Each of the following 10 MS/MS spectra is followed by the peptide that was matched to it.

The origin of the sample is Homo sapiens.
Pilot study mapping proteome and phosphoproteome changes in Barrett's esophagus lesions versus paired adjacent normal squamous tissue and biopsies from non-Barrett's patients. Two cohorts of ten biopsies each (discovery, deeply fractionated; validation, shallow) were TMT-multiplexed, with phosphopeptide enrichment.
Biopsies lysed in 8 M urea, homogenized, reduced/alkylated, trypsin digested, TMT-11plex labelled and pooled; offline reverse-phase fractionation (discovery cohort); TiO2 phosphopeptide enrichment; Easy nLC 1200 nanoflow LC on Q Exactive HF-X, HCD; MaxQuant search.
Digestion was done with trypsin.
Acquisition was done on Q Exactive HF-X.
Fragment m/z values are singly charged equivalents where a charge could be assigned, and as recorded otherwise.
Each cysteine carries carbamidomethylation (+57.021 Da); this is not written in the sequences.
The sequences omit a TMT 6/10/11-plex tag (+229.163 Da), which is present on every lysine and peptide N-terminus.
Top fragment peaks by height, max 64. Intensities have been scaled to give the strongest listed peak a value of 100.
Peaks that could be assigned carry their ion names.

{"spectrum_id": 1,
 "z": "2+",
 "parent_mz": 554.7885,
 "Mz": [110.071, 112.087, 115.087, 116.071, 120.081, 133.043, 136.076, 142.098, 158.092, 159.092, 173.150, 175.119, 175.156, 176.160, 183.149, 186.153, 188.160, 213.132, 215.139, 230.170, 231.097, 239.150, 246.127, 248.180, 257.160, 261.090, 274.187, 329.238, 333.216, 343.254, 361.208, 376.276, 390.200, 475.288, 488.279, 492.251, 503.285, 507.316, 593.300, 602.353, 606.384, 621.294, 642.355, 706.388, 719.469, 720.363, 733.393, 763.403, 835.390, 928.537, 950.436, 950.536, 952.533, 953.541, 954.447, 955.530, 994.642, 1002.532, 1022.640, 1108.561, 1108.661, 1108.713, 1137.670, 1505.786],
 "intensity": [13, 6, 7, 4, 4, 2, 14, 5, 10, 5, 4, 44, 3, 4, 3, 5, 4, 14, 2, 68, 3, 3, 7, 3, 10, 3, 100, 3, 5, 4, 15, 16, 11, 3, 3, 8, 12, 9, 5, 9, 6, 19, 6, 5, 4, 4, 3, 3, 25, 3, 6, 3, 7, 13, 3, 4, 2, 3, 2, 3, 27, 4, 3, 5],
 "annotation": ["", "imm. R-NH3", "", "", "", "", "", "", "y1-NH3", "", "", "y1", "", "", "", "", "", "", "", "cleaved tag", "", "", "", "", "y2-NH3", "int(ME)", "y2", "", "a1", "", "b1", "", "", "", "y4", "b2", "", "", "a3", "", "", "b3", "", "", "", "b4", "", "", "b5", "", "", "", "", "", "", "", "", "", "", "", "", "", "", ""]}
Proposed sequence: MMEVDVR (good, 95%)
From protein: Sphingosine-1-phosphate lyase 1 (SGPL1, O95470)

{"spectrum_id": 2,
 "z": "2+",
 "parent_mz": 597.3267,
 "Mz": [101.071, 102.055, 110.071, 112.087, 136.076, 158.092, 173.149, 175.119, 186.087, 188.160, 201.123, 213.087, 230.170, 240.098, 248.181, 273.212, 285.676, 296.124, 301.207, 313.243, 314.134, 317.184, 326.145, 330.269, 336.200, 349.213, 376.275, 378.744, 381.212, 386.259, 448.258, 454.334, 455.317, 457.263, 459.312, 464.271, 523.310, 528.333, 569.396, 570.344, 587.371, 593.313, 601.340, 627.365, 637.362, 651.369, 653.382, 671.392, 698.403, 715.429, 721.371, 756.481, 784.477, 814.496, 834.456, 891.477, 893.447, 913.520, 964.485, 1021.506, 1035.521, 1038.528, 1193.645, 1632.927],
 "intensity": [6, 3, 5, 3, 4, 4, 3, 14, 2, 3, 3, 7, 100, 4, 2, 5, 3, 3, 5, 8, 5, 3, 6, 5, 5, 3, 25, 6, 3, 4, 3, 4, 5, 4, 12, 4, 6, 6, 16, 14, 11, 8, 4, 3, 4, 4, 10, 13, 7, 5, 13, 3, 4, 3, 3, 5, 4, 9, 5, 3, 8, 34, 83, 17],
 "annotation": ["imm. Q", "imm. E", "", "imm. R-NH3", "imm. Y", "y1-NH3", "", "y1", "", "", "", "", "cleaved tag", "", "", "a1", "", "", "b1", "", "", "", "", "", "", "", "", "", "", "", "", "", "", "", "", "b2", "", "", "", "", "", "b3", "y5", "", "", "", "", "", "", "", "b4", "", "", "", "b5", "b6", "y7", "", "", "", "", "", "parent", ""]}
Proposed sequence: AYEQLGQR (good, 90%)
From protein: Sodium-coupled neutral amino acid transporter 5 (SLC38A5, Q8WUX1)

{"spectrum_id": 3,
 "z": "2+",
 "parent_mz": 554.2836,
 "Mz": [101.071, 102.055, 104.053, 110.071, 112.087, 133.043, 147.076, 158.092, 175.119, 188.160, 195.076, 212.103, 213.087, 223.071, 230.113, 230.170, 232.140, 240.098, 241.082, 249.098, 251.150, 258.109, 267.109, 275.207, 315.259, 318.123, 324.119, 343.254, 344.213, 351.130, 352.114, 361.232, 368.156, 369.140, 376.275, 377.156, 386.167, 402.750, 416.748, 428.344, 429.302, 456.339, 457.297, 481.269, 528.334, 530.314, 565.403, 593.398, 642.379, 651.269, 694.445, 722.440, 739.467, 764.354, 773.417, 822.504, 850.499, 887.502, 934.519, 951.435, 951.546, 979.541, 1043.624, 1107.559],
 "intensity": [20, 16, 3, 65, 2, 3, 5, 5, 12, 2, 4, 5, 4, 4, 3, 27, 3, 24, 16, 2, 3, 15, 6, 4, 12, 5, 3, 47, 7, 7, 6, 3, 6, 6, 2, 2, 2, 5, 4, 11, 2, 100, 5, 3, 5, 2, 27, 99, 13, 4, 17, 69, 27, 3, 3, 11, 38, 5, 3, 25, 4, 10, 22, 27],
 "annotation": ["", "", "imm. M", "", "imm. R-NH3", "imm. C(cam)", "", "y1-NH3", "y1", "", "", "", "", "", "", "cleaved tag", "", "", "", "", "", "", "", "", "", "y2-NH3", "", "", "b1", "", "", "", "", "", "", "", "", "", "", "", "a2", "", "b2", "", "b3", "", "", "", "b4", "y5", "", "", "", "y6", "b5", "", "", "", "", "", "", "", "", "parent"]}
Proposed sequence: NIANMCR (good, 90%)
From protein: Gastrokine-1 (GKN1, Q9NS71)

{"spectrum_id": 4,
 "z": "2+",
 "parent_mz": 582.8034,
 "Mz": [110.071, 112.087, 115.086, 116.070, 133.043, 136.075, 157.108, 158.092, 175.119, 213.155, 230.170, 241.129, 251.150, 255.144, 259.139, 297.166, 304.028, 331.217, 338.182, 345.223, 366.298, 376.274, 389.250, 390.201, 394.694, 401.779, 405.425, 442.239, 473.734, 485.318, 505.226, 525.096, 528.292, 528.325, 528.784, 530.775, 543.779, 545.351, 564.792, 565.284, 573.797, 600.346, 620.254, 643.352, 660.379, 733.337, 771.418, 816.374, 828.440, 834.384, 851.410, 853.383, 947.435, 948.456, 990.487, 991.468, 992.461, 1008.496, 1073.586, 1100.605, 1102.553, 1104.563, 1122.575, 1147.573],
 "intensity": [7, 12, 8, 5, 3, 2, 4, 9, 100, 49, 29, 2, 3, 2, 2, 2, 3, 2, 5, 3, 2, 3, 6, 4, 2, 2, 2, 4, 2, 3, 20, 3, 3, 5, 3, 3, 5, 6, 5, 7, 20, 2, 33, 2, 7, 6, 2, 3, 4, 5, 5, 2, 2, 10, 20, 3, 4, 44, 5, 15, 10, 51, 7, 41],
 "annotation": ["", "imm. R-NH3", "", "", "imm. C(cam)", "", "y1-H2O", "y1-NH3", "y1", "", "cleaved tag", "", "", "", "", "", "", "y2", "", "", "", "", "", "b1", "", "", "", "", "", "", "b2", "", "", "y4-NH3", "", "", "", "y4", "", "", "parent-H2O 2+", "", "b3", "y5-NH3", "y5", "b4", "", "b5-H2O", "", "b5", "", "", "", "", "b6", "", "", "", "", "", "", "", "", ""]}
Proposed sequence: CDDLTRR (good, 95%)
From protein: Probable ATP-dependent RNA helicase DDX17 (DDX17, Q92841)

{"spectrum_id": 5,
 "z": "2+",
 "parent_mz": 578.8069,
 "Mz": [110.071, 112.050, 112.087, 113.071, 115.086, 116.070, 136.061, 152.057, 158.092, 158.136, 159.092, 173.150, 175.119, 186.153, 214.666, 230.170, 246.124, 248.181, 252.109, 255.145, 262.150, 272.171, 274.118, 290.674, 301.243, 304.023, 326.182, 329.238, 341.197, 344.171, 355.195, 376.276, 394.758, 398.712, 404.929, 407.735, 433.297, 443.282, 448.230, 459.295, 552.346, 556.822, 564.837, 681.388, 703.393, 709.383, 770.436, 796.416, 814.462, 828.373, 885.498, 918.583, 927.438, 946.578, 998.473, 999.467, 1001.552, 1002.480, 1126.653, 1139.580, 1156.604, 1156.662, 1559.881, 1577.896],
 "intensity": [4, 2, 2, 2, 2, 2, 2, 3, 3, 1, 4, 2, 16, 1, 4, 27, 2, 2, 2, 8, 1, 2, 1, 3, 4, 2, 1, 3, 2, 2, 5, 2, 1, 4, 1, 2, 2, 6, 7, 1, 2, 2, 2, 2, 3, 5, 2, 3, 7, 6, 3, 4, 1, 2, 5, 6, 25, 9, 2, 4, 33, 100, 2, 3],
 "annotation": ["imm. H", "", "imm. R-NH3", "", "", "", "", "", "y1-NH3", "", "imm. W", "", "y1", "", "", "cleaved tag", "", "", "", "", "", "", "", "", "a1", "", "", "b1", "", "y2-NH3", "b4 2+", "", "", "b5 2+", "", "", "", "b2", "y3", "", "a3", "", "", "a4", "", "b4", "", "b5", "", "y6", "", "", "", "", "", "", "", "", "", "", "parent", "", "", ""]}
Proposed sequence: VNHESWR (good, 90%)
From protein: Protein mab-21-like 4 (MAB21L4, Q08AI8)

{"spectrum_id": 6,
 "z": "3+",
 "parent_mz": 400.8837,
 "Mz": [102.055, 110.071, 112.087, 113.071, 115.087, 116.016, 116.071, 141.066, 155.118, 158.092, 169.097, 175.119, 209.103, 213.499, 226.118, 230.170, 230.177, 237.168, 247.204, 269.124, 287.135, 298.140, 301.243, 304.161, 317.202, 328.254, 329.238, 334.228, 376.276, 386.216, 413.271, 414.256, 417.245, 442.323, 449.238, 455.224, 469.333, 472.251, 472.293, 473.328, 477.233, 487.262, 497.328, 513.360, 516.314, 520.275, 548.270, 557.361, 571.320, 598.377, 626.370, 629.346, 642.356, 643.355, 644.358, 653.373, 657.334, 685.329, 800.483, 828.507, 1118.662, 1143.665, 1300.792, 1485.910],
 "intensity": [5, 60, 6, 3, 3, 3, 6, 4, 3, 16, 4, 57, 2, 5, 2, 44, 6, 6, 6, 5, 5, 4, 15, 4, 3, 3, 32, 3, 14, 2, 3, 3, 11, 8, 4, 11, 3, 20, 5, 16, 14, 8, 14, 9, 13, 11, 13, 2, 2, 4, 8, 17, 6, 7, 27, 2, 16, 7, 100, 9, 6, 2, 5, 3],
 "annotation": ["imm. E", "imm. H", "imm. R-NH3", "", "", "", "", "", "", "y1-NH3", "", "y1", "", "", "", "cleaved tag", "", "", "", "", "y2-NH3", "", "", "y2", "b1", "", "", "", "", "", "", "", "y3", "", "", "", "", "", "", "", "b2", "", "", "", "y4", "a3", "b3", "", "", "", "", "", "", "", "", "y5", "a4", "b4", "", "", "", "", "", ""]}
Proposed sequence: SCAHVLER (firm, 99%)
From protein: ADAMTS-like protein 4 (ADAMTSL4, Q6UY14)

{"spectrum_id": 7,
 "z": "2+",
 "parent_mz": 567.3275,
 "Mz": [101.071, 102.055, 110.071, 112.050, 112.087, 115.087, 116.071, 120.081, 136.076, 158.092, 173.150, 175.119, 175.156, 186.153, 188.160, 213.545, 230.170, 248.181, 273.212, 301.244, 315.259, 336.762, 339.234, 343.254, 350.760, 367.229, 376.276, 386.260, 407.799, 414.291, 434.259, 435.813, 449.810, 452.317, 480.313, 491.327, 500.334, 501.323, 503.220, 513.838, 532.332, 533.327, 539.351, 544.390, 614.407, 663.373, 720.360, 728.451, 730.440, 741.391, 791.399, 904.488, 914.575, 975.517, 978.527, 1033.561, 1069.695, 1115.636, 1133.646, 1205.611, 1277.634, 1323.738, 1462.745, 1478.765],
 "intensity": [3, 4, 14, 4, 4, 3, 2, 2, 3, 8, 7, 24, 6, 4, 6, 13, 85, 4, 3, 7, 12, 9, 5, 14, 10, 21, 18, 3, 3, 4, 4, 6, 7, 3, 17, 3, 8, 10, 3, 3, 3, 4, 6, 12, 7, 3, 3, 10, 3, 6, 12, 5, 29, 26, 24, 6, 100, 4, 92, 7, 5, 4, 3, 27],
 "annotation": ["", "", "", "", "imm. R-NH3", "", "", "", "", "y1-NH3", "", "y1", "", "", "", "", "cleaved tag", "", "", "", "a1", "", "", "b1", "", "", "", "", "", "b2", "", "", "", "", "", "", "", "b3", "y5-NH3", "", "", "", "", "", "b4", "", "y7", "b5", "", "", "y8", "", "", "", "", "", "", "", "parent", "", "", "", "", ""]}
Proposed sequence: LASLNSGSR (good, 90%)
From protein: Kinesin-like protein KIF16B (KIF16B, Q96L93)

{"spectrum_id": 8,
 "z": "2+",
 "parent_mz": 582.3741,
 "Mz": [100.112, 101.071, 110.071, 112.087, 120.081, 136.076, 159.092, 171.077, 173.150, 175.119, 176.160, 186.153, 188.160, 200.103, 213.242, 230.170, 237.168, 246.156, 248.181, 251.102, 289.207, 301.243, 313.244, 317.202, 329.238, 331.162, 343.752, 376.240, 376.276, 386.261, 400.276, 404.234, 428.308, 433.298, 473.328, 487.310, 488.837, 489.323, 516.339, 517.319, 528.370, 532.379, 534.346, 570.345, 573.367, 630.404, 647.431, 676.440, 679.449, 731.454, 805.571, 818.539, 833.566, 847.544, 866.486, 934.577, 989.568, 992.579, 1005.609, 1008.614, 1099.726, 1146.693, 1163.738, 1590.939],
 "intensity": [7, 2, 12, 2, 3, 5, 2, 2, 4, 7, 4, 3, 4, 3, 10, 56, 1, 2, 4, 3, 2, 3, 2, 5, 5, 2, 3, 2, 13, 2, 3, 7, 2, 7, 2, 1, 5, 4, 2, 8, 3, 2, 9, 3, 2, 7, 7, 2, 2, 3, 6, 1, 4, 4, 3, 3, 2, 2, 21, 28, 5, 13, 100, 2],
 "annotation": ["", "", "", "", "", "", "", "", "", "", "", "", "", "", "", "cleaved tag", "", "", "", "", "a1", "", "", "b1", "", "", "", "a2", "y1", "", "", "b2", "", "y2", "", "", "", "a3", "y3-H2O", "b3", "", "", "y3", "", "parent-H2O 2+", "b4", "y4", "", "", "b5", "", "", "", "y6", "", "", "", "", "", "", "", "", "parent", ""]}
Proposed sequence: SSILTGK (firm, 98%)
From protein: Extracellular sulfatase Sulf-2 (SULF2, Q8IWU5)

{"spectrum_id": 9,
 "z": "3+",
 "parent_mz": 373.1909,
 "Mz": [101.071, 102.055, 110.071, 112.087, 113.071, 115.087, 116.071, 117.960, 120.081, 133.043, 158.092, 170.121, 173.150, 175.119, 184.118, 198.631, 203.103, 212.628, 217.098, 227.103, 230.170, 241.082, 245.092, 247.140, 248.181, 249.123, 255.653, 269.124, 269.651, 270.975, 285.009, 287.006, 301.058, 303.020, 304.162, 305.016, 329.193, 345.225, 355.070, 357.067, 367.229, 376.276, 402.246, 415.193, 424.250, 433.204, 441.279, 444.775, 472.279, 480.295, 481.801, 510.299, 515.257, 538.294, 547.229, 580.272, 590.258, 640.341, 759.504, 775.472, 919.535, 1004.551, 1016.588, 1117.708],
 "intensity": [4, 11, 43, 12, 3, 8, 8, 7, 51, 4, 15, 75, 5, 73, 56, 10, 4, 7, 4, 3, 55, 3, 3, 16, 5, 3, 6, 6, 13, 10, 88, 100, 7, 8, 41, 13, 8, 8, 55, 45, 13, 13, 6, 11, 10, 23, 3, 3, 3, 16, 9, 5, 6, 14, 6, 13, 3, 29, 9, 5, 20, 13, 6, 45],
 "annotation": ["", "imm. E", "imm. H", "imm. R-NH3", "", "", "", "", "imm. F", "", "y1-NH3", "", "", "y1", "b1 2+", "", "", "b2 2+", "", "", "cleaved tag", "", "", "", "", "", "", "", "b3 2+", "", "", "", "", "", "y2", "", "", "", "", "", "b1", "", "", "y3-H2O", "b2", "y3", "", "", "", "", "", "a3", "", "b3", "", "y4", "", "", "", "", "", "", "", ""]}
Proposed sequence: HGNFEER (good, 95%)
From protein: Liprin-alpha-3 (PPFIA3, O75145)

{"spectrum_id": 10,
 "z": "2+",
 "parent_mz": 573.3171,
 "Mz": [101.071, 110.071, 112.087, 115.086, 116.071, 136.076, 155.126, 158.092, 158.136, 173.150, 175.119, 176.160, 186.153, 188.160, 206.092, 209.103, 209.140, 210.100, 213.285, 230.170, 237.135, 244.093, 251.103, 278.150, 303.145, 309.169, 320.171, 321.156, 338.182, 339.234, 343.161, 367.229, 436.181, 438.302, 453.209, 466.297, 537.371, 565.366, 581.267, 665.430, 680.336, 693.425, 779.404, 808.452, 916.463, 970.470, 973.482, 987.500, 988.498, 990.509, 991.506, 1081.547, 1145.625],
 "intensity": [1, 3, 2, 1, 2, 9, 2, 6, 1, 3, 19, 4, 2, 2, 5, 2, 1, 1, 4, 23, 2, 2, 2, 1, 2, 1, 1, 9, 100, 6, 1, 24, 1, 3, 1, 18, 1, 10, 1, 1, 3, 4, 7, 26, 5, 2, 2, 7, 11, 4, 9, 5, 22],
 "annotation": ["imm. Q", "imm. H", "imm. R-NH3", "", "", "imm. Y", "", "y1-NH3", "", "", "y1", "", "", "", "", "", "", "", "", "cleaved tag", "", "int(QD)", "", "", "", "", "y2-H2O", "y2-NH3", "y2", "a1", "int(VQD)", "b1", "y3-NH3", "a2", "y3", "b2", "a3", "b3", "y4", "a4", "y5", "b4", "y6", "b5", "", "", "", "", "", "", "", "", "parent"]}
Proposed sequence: HVVQDYR (firm, 99%)
From protein: Beta/gamma crystallin domain-containing protein 1 (CRYBG1, Q9Y4K1)